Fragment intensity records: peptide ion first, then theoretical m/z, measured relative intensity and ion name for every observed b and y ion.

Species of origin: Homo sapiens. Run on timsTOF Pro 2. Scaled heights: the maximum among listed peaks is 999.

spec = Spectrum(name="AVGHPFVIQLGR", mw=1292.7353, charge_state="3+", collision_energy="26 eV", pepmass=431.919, ms2=[(232.140,540,"y2"),(345.224,937,"y3"),(365.193,999,"b4"),(462.246,391,"b5"),(465.282,434,"y8++"),(473.283,838,"y4"),(531.808,354,"b10++"),(533.811,496,"y9++"),(560.319,348,"b11++"),(562.322,428,"y10++"),(586.367,639,"y5"),(609.314,677,"b6"),(611.856,484,"y11++"),(685.436,416,"y6"),(708.383,769,"b7"),(821.467,422,"b8"),(832.504,304,"y7"),(929.557,285,"y8")])

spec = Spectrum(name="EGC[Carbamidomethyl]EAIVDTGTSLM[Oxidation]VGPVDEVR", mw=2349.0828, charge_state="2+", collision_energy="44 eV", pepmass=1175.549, ms2=[(518.257,737,"y4"),(547.182,849,"b5"),(660.266,712,"b6"),(714.378,999,"y6"),(759.334,400,"b7"),(771.400,537,"y7"),(870.468,849,"y8"),(874.361,824,"b8"),(975.409,712,"b9"),(1017.503,512,"y9"),(1032.430,524,"b10"),(1130.587,300,"y10"),(1333.594,724,"b13"),(1375.689,475,"y13")])

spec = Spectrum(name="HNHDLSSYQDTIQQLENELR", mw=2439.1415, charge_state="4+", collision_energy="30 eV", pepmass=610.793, ms2=[(252.109,654,"b2"),(515.270,833,"y8++"),(531.289,131,"y4"),(541.736,523,"b9++"),(599.250,999,"b10++"),(617.279,523,"b5"),(649.773,488,"b11++"),(660.331,559,"y5"),(743.878,749,"y12++"),(770.345,547,"b13++"),(773.415,619,"y6"),(791.343,738,"b7"),(834.374,666,"b14++"),(901.474,773,"y7"),(954.406,701,"b8")])

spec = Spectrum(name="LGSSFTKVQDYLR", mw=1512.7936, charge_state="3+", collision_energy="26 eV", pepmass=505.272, ms2=[(258.145,110,"b3"),(347.680,92,"y5++"),(397.214,230,"y6++"),(451.266,372,"y3"),(461.261,133,"y7++"),(492.245,32,"b5"),(511.785,135,"y8++"),(532.275,59,"b10++"),(566.293,125,"y4"),(585.319,124,"y9++"),(628.835,150,"y10++"),(672.351,304,"y11++"),(694.352,181,"y5"),(700.862,999,"y12++"),(721.388,91,"b7"),(793.420,216,"y6"),(820.456,18,"b8"),(921.515,91,"y7"),(1022.563,30,"y8"),(1169.631,18,"y9"),(1226.605,56,"b11")])

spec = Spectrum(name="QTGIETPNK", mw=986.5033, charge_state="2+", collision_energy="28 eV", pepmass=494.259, ms2=[(358.208,459,"y3"),(459.256,316,"y4"),(588.299,999,"y5"),(630.309,56,"b6"),(701.383,235,"y6"),(758.404,285,"y7"),(841.405,510,"b8"),(859.452,224,"y8")])

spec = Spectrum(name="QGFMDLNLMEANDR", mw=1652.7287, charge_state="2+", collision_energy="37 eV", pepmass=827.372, ms2=[(333.156,999,"b3"),(475.226,770,"y4"),(604.269,349,"y5"),(692.307,734,"b6"),(735.309,782,"y6"),(806.350,746,"b7"),(848.393,626,"y7"),(919.434,470,"b8"),(962.436,325,"y8"),(1050.475,313,"b9"),(1075.520,481,"y9"),(1190.547,132,"y10"),(1321.588,120,"y11"),(1364.597,385,"b12"),(1525.677,470,"y13")])

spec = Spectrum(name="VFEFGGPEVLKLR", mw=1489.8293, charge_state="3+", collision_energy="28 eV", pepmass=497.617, ms2=[(247.144,262,"b2"),(288.203,282,"y2"),(314.729,431,"y5++"),(376.187,367,"b3"),(416.298,81,"y3"),(427.777,439,"y7++"),(456.287,604,"y8++"),(484.798,532,"y9++"),(523.255,93,"b4"),(529.382,411,"y4"),(558.332,999,"y10++"),(622.854,572,"y11++"),(628.450,423,"y5"),(637.298,302,"b6"),(696.388,238,"y12++"),(757.493,226,"y6"),(854.546,234,"y7"),(863.393,189,"b8"),(911.567,395,"y8"),(968.589,548,"y9"),(1115.657,133,"y10"),(1244.700,218,"y11")])

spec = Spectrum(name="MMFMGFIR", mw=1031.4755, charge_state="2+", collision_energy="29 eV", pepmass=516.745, ms2=[(263.088,337,"b2"),(410.157,239,"b3"),(435.271,127,"y3"),(492.293,145,"y4"),(623.333,351,"y5"),(770.402,999,"y6"),(901.442,362,"y7")])

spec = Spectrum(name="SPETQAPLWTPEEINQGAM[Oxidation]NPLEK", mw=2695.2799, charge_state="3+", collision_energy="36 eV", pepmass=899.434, ms2=[(415.182,339,"b4"),(486.292,617,"y4"),(502.247,808,"y9++"),(543.241,322,"b5"),(600.335,599,"y5"),(614.278,765,"b6"),(615.811,817,"y11++"),(680.332,339,"y12++"),(711.331,374,"b7"),(747.371,391,"y6"),(793.380,504,"y14++"),(818.408,469,"y7"),(824.415,999,"b8"),(843.904,912,"y15++"),(875.429,530,"y8"),(993.485,817,"y17++"),(1003.488,417,"y9"),(1010.494,443,"b9"),(1042.012,599,"y18++"),(1077.530,504,"y19++"),(1111.542,261,"b10"),(1117.531,96,"y10"),(1141.560,747,"y20++"),(1208.595,200,"b11"),(1256.605,226,"y22++"),(1337.637,356,"b12"),(1359.657,261,"y12"),(1466.680,87,"b13")])

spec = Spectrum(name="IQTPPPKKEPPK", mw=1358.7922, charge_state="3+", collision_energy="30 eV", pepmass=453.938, ms2=[(244.166,486,"y2"),(341.218,70,"y3"),(381.729,67,"b7++"),(412.255,65,"y7++"),(440.250,32,"b4"),(445.777,44,"b8++"),(470.261,999,"y4"),(509.308,79,"y9++"),(510.298,40,"b9++"),(537.303,31,"b5"),(558.824,57,"b10++"),(559.832,74,"y10++"),(598.356,197,"y5"),(607.351,60,"b11++"),(623.861,80,"y11++"),(726.451,47,"y6"),(762.451,23,"b7"),(890.546,92,"b8"),(1019.588,22,"b9")])

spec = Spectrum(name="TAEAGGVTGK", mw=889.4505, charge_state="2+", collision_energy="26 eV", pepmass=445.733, ms2=[(204.134,125,"y2"),(302.135,125,"b3"),(305.182,435,"y3"),(373.172,154,"b4"),(404.250,240,"y4"),(461.272,206,"y5"),(518.293,709,"y6"),(586.283,145,"b7"),(589.330,671,"y7"),(718.373,999,"y8"),(789.410,254,"y9")])

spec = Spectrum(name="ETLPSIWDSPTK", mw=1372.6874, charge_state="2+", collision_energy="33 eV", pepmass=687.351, ms2=[(231.098,905,"b2"),(345.213,890,"y3"),(528.266,546,"b5"),(547.272,656,"y5"),(733.352,890,"y6"),(933.468,999,"y8"),(1029.489,156,"b9"),(1030.520,952,"y9")])

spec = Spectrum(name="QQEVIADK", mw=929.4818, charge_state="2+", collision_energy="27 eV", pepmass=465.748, ms2=[(257.124,71,"b2"),(262.140,254,"y2"),(333.177,785,"y3"),(386.167,69,"b3"),(446.261,999,"y4"),(485.235,126,"b4"),(545.329,456,"y5"),(598.320,46,"b5"),(669.357,85,"b6"),(674.372,817,"y6"),(784.384,45,"b7"),(802.430,148,"y7")])